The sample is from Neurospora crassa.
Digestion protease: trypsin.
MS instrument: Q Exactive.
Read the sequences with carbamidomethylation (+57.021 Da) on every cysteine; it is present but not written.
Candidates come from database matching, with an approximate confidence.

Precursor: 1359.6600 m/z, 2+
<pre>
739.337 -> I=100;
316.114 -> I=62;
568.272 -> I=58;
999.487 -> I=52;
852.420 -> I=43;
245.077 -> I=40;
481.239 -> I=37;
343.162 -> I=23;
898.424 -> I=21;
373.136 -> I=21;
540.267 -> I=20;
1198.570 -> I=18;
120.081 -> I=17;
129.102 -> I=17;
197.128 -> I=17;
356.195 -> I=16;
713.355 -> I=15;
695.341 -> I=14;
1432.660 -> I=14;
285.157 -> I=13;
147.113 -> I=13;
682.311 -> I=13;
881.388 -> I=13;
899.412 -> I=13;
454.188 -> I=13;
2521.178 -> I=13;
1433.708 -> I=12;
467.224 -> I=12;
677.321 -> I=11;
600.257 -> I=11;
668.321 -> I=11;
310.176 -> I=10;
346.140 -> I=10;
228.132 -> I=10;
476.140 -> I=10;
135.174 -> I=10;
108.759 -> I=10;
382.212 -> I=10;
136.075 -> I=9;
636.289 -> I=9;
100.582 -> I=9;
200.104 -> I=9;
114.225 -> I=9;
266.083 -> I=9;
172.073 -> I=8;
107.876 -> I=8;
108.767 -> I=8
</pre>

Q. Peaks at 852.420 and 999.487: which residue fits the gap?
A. A difference of 147.067 is observed; it matches phenylalanine (F), residue mass 147.068.

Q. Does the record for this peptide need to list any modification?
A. No modification to report.

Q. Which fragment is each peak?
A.
* 147.113 = y1
* 310.176 = y2
* 481.239 = y4
* 568.272 = y5
* 682.311 = y6
* 739.337 = y7
* 852.420 = y8
* 999.487 = y9
* 1198.570 = y11
* 1432.660 = y13
* 228.132 = b3
* 343.162 = b4
* 600.257 = b7
* 713.355 = b8
* 898.424 = b10
* 129.102 = y1-H2O
* 454.188 = b5-H2O
* 695.341 = b8-H2O
* 881.388 = b10-NH3
* 172.073 = GN internal
* 200.104 = AQ internal
* 245.077 = DE internal
* 285.157 = GLN internal
* 316.114 = DEA internal
* 356.195 = AGLN internal
* 373.136 = DEAG internal
* 120.081 = immonium F
* 136.075 = immonium Y

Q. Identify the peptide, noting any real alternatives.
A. AGVDEAGLNAFLQYAAQFLGNSGNYK (secure, 99%)

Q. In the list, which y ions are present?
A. y1, y2, y4, y5, y6, y7, y8, y9, y11 and y13.

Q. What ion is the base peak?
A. The ion observed at m/z 739.337 is y7. It represents the last 7 residues (GNSGNYK), charge 1+.